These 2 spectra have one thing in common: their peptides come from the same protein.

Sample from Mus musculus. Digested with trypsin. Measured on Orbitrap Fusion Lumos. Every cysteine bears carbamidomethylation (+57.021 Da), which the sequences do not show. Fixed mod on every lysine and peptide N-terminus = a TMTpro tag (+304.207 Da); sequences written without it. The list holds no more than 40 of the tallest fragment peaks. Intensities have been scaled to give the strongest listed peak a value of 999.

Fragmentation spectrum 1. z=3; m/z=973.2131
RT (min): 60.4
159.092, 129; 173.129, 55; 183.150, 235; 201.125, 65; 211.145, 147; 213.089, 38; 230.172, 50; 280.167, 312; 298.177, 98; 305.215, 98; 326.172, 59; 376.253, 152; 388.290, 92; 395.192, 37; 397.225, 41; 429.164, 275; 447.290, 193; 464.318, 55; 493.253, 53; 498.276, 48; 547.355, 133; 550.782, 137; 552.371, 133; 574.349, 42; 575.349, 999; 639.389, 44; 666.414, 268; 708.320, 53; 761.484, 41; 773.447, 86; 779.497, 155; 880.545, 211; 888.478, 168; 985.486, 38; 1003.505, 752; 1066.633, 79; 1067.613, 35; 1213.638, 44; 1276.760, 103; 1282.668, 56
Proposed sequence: AAQPTDDPLSLLDPLWTLNKT (secure)
Fragment annotation:
159.092, 129 [immonium W]; 173.129, 55 [internal LS-CO]; 183.150, 235 [internal PL-CO]; 201.125, 65 [internal LS]; 211.145, 147 [internal PL]; 213.089, 38 [internal DP]; 230.172, 50 [unknown]; 280.167, 312 [internal PLS-H2O]; 298.177, 98 [internal PLS]; 305.215, 98 [cleaved tag]; 326.172, 59 [internal DPL]; 376.253, 152 [b1]; 388.290, 92 [unknown]; 395.192, 37 [unknown]; 397.225, 41 [internal PLW]; 429.164, 275 [internal PTDD]; 447.290, 193 [b2]; 464.318, 55 [unknown]; 493.253, 53 [unknown]; 498.276, 48 [internal PLWT]; 547.355, 133 [a3]; 550.782, 137 [unknown]; 552.371, 133 [y2]; 574.349, 42 [unknown]; 575.349, 999 [b3]; 639.389, 44 [unknown]; 666.414, 268 [y3]; 708.320, 53 [unknown]; 761.484, 41 [y4-H2O]; 773.447, 86 [b5]; 779.497, 155 [y4]; 880.545, 211 [y5]; 888.478, 168 [b6]; 985.486, 38 [b7-H2O]; 1003.505, 752 [b7]; 1066.633, 79 [y6]; 1067.613, 35 [unknown]; 1213.638, 44 [b9]; 1276.760, 103 [y8]; 1282.668, 56 [b10-H2O]

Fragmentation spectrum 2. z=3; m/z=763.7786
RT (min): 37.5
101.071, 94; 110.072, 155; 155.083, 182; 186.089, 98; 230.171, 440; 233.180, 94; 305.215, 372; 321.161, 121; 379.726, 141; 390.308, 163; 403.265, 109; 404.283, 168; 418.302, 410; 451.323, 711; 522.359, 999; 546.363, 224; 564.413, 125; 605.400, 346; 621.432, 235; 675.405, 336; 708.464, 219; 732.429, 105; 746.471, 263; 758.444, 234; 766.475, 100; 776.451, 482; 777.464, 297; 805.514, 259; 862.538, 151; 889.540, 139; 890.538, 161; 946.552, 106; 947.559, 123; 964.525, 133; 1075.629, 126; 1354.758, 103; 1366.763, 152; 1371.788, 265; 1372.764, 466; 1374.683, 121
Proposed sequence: LQETLGQAGAGPGPSVAK (secure)
Fragment annotation:
101.071, 94 [immonium Q]; 110.072, 155 [unknown]; 155.083, 182 [internal GP]; 186.089, 98 [internal GQ]; 230.171, 440 [unknown]; 233.180, 94 [unknown]; 305.215, 372 [cleaved tag]; 321.161, 121 [unknown]; 379.726, 141 [unknown]; 390.308, 163 [a1]; 403.265, 109 [y5²⁺]; 404.283, 168 [unknown]; 418.302, 410 [b1]; 451.323, 711 [y1]; 522.359, 999 [y2]; 546.363, 224 [b2]; 564.413, 125 [unknown]; 605.400, 346 [unknown]; 621.432, 235 [y3]; 675.405, 336 [b3]; 708.464, 219 [y4]; 732.429, 105 [unknown]; 746.471, 263 [unknown]; 758.444, 234 [b4-H2O]; 766.475, 100 [unknown]; 776.451, 482 [b4]; 777.464, 297 [unknown]; 805.514, 259 [y5]; 862.538, 151 [y6]; 889.540, 139 [b5]; 890.538, 161 [unknown]; 946.552, 106 [b6]; 947.559, 123 [b6+i]; 964.525, 133 [unknown]; 1075.629, 126 [unknown]; 1354.758, 103 [unknown]; 1366.763, 152 [unknown]; 1371.788, 265 [unknown]; 1372.764, 466 [unknown]; 1374.683, 121 [unknown]

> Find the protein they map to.
Tyrosine-protein phosphatase non-receptor type 23 (Ptpn23, Q6PB44).